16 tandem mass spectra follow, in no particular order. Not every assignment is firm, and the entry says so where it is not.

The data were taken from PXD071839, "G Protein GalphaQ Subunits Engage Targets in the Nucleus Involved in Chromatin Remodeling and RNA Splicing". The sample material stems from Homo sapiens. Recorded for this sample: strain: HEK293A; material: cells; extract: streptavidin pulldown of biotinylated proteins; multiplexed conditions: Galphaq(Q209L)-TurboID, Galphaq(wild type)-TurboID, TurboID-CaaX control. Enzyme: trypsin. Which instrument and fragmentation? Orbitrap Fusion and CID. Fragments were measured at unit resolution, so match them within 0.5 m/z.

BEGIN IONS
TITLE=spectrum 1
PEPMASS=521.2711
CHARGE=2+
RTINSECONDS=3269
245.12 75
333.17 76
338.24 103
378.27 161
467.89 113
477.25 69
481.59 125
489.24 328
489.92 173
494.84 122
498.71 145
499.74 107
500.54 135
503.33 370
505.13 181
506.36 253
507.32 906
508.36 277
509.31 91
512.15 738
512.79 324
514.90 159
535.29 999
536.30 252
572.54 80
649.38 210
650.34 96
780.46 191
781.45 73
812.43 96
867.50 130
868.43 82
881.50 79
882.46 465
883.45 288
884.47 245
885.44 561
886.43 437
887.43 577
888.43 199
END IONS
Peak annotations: {"535.29": "y5", "650.34": "y6 +D", "507.32": "b2 +[+304.2071]-SD", "649.38": "b4 +AA", "780.46": "b5 +M", "867.50": "b6 +S", "245.12": "y2-17", "489.24": "b2-18", "512.15": "parent-18(2+)", "508.36": "b2 isotope", "536.30": "y5 isotope", "781.45": "b5 isotope", "868.43": "b6 isotope"}
Potential peptides: {"[+304.2071]-SDAAMSR": "probable, 85%"}
Bonds covered: 5 of 6 | Protein match: Junctophilin-1 (JPH1, Q9HDC5) | Measured neutral mass: 1040.528 Da | Residues the ladder does not order: none

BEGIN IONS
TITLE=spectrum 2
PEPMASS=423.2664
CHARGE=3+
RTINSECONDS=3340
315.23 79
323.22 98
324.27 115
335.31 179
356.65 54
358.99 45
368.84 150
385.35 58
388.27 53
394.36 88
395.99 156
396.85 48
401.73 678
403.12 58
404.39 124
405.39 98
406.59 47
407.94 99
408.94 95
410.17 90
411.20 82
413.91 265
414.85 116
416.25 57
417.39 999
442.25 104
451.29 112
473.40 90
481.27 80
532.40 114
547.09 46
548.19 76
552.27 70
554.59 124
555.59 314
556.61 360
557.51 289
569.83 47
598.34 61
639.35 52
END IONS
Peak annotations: no assignments
Potential peptides: none found
Measured neutral mass: 1266.777 Da

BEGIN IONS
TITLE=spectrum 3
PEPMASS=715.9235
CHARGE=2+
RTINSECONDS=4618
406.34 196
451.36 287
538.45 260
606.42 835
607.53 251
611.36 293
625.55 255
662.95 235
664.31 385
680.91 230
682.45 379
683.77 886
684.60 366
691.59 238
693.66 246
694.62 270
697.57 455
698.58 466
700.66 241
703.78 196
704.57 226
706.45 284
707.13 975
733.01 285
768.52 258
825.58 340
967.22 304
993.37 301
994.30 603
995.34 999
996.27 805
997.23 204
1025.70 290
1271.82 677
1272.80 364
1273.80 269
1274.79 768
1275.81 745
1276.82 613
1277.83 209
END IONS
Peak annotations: {"451.36": "y1 +K[+304.2071]", "538.45": "y2 +S", "625.55": "y3 +S", "825.58": "y5 +IS", "1025.70": "y7 +AE", "406.34": "b1 +[+304.2071]-T", "606.42": "b3 +AE", "707.13": "parent-18(2+)", "607.53": "b3 isotope"}
Potential peptides: {"[+304.2071]-TAEISSSK[+304.2071]": "favoured, 70%"}
Measured neutral mass: 1429.832 Da

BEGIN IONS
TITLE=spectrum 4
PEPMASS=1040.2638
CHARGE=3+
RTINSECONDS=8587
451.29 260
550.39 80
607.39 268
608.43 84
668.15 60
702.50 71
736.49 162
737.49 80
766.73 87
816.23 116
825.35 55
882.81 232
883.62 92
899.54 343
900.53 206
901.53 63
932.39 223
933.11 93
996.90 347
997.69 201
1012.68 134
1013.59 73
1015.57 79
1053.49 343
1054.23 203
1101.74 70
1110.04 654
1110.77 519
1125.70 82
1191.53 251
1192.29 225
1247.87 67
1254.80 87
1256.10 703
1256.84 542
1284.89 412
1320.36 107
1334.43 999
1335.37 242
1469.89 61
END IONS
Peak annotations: no assignments
Potential peptides: not identified
Measured neutral mass: 3117.770 Da

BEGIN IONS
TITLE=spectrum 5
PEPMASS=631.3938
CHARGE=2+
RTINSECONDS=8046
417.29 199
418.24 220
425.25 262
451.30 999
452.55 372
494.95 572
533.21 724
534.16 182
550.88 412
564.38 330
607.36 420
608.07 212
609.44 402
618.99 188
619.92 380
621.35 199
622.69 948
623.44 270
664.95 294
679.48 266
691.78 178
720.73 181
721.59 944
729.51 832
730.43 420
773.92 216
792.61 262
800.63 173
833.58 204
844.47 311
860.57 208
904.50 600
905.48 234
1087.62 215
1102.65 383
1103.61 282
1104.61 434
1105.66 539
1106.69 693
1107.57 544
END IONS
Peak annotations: {"729.51": "y6", "844.47": "y7 +D", "418.24": "b1 +[+304.2071]-I", "533.21": "b2 +D", "860.57": "b5 +LTL", "1087.62": "b7 +LN", "622.69": "parent-18(2+)", "534.16": "b2 isotope", "730.43": "y6 isotope"}
Potential peptides: {"[+304.2071]-IDLTLLNR": "uncertain, 55%"}
Measured neutral mass: 1260.773 Da

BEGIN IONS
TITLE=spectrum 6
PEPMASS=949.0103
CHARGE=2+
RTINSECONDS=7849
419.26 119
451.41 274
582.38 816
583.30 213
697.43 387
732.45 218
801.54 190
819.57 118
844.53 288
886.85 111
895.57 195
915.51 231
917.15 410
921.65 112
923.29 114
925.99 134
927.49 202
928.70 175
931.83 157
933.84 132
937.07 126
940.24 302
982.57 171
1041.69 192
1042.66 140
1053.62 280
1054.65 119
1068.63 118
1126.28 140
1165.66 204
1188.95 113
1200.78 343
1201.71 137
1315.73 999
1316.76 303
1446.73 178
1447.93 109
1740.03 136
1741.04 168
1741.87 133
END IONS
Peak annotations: {"451.41": "y1 +K[+304.2071]", "582.38": "y2 +M", "419.26": "b1 +[+304.2071]-N", "732.45": "b4 +ALE", "819.57": "b5 +S", "982.57": "b6 +Y", "1053.62": "b7 +A", "1200.78": "b8 +F", "801.54": "b5-18", "583.30": "y2 isotope", "1054.65": "b7 isotope", "1201.71": "b8 isotope"}
Potential peptides: {"[+304.2071]-NALESYAFNMK[+304.2071] at M+1": "probable, 90%"}
Bonds covered: 8 of 10 | Measured neutral mass: 1896.006 Da (M+1 peak) | Residues the ladder does not order: A2-E4

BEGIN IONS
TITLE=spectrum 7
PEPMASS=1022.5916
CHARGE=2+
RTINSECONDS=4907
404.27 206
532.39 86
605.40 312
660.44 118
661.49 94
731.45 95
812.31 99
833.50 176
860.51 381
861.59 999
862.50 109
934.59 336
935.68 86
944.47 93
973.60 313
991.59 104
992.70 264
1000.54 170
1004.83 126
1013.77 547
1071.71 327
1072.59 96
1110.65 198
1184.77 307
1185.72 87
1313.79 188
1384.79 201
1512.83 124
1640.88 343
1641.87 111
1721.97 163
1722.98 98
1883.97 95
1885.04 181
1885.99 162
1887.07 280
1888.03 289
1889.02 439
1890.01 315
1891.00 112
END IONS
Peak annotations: no assignments
Potential peptides: none found
Measured neutral mass: 2043.169 Da

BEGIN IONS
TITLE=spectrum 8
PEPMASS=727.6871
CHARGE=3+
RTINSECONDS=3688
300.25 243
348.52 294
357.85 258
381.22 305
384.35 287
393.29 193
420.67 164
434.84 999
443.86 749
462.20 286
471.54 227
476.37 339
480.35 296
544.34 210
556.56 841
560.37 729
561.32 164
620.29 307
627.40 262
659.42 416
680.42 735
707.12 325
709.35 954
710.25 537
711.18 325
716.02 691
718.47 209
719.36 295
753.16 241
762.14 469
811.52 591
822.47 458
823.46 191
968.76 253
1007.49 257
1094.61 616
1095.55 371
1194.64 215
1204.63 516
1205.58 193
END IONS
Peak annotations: no assignments
Potential peptides: no peptide assigned
Measured neutral mass: 2180.039 Da

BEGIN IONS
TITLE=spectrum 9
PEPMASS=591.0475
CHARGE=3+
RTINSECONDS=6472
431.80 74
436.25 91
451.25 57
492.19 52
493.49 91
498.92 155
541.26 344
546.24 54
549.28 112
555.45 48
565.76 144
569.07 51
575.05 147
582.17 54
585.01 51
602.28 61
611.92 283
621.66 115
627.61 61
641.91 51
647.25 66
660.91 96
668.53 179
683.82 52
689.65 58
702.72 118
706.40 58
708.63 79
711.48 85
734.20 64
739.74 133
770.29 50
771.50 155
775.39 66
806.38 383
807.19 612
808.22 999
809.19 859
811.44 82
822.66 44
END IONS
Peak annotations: {"451.25": "y1 +K[+304.2071]", "498.92": "y3(2+) +LK[+304.2071]", "611.92": "y5(2+) +PE", "668.53": "y6(2+) +L", "436.25": "b1 +[+304.2071]-M", "549.28": "b2 +L", "775.39": "b4 +PE", "660.91": "b6(2+) +LK[+304.2071]"}
Potential peptides: {"[+304.2071]-MLPELK[+304.2071]K[+304.2071]": "uncertain, 55%"}
Measured neutral mass: 1770.121 Da

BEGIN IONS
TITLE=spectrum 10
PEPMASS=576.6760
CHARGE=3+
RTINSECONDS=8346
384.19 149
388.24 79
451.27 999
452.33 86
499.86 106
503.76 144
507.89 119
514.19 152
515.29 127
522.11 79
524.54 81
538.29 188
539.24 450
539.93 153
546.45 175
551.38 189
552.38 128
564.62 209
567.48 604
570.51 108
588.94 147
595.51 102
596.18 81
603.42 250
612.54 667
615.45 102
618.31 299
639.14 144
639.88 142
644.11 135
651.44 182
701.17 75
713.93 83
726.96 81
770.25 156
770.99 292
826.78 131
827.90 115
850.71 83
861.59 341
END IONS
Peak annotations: no assignments
Potential peptides: no reliable match
Measured neutral mass: 1727.006 Da

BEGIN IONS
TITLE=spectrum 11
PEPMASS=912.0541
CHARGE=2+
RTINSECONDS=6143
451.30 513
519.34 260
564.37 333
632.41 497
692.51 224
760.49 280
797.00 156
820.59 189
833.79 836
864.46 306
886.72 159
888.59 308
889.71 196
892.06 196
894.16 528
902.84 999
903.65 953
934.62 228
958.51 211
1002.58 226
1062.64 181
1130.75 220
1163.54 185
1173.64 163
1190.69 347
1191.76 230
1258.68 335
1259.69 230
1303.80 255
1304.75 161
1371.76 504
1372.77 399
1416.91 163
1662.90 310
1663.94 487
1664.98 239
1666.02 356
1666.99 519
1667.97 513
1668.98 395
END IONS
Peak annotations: no assignments
Potential peptides: no peptide assigned
Measured neutral mass: 1822.094 Da

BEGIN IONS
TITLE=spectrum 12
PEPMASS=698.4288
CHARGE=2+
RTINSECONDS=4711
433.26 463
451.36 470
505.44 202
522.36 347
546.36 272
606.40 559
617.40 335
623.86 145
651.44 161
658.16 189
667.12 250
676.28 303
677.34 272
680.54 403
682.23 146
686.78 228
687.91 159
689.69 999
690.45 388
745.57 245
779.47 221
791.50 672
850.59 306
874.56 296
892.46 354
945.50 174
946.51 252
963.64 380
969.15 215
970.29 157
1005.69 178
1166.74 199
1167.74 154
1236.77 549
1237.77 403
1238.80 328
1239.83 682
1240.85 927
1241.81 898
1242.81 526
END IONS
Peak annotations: {"451.36": "y1 +K[+304.2071]", "522.36": "y2 +A", "651.44": "y3 +E", "779.47": "y4 +Q", "850.59": "y5 +A", "963.64": "y6 +L", "433.26": "b1 +[+304.2071]-Q", "546.36": "b2 +L", "617.40": "b3 +A", "745.57": "b4 +Q", "874.56": "b5 +E", "945.50": "b6 +A", "505.44": "y2-17", "946.51": "y6-17", "689.69": "parent-18(2+)"}
Potential peptides: {"[+304.2071]-QLAQEAK[+304.2071]": "probable, 90%"}
Bonds covered: 6 of 6 | Protein match: Formin-like protein 3 (FMNL3, Q8IVF7) | Measured neutral mass: 1394.843 Da | Residues the ladder does not order: none

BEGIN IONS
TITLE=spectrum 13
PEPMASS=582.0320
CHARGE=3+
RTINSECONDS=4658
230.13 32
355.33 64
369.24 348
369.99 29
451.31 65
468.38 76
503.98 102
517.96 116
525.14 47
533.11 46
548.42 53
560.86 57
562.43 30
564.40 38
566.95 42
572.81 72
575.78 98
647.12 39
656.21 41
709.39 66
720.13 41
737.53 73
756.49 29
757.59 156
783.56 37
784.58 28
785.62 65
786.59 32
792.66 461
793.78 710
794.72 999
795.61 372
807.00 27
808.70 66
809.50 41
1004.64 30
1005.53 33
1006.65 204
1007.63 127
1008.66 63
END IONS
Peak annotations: {"451.31": "y1 +K[+304.2071]", "564.40": "y2 +I", "503.98": "y6(2+)", "737.53": "b1 +[+304.2071]-K[+304.2071]", "369.24": "b1(2+)"}
Potential peptides: {"[+304.2071]-K[+304.2071]QAEDIK[+304.2071]": "uncertain, 50%"}
Measured neutral mass: 1743.074 Da

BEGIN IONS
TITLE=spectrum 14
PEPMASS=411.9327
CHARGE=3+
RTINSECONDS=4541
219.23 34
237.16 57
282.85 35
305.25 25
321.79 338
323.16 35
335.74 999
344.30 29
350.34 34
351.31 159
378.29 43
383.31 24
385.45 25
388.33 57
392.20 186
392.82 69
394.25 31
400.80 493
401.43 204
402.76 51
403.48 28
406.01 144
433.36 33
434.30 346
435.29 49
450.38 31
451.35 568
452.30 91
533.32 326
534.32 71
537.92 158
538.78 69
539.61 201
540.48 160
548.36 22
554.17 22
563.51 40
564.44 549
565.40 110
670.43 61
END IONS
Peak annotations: {"451.35": "y1 +K[+304.2071]", "564.44": "y2 +I", "388.33": "y5(2+) +GPG", "670.43": "b5", "335.74": "b5(2+)", "392.20": "b6(2+) +I", "433.36": "y1-18", "406.01": "parent-18(3+)", "452.30": "y1 isotope", "565.40": "y2 isotope"}
Potential peptides: {"[+304.2071]-GPGPGIK[+304.2071]": "outside chance, 35%"}
Measured neutral mass: 1232.776 Da

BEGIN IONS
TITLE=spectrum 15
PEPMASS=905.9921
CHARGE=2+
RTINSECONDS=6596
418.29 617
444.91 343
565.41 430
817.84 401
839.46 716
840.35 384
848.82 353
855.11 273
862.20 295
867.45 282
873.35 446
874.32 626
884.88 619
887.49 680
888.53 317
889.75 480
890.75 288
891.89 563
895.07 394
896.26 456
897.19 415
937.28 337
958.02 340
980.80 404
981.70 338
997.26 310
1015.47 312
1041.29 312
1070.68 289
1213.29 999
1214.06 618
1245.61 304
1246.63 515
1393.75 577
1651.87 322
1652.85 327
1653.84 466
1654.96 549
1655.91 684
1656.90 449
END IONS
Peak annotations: {"1246.63": "y8", "1393.75": "y9 +F", "418.29": "b1 +[+304.2071]-I", "565.41": "b2 +F", "867.45": "b5 +SSQ", "1245.61": "b8 +YSQ"}
Potential peptides: {"[+304.2071]-IFSSQYSQK[+304.2071]D": "favoured, 80%"}
Measured neutral mass: 1809.970 Da

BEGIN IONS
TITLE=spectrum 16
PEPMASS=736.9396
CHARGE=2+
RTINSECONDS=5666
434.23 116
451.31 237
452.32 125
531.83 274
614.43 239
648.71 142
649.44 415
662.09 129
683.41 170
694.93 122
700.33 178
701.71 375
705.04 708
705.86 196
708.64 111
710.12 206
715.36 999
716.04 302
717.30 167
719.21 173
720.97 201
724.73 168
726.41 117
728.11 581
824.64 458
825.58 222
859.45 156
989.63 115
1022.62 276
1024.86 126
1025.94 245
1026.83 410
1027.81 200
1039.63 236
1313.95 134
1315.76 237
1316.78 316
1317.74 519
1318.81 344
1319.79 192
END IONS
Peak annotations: {"451.31": "y1 +K[+304.2071]", "614.43": "y2 +Y", "824.64": "y4 +PL", "1039.63": "y6 +TN", "434.23": "b1 +[+304.2071]-E", "649.44": "b3 +TN", "859.45": "b5 +PL", "1022.62": "b6 +Y", "728.11": "parent-18(2+)", "825.58": "y4 isotope"}
Potential peptides: {"[+304.2071]-ETNPLYK[+304.2071]": "uncertain, 50%"}
Measured neutral mass: 1471.865 Da